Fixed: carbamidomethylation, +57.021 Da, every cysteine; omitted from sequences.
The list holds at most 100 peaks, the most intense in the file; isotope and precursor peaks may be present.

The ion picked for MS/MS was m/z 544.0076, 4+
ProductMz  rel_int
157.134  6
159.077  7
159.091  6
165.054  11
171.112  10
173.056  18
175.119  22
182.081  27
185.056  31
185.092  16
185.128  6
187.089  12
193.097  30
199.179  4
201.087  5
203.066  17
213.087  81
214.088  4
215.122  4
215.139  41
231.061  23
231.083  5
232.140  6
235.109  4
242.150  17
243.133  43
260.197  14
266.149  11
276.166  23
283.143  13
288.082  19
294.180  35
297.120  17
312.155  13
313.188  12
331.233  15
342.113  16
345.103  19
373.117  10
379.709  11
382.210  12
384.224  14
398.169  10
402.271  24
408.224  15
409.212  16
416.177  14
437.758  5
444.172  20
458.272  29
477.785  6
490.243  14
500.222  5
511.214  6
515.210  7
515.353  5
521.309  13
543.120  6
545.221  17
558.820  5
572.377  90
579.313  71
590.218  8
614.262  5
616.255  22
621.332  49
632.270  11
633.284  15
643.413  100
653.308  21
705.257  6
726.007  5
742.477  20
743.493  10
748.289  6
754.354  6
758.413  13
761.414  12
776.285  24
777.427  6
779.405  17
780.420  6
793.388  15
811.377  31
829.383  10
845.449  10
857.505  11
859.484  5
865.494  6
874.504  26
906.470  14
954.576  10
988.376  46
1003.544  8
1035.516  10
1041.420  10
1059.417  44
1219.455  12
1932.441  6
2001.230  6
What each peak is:
260.20: y2
331.23: y3
402.27: y4
515.35: y5
572.38: y6
643.41: y7
742.48: y8
857.51: y9
477.79: y10++
173.06: b2
288.08: b3
345.10: b4
444.17: b5
515.21: b6
988.38: b10
1059.42: b11
1219.46: b12
1041.42: b11-H2O
416.18: a5
242.15: internal AGL
312.16: internal PDV
313.19: internal AGLA
373.12: internal CPD
Best match: DGDGVADKDDACPDVAGLAALK
Confidence: 0.99
Lower-ranked matches: none
Theoretical neutral mass: 2172.0005 Da; Matched intensity: 32%; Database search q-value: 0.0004; Stretches of unproven order: D1-G2, D7-D10, L21-K22

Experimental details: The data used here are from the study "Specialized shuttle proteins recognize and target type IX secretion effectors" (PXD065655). Source species: Flavobacterium johnsoniae. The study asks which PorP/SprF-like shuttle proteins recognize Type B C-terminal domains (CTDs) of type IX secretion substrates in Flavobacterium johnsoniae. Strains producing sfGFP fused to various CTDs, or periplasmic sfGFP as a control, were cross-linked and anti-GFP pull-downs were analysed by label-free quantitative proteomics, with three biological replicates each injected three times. The sample: strain: CJ1827 (streptomycin-resistant derivative of ATCC 17061); material: cell lysate; medium: Casitone Yeast Extract (CYE); extract: anti-GFP co-immunoprecipitation after DSSO cross-linking. Proteolysis was carried out with trypsin. MS instrument: Q Exactive Plus. Fragment peaks have been charge-reduced to 1+ wherever their charge could be determined.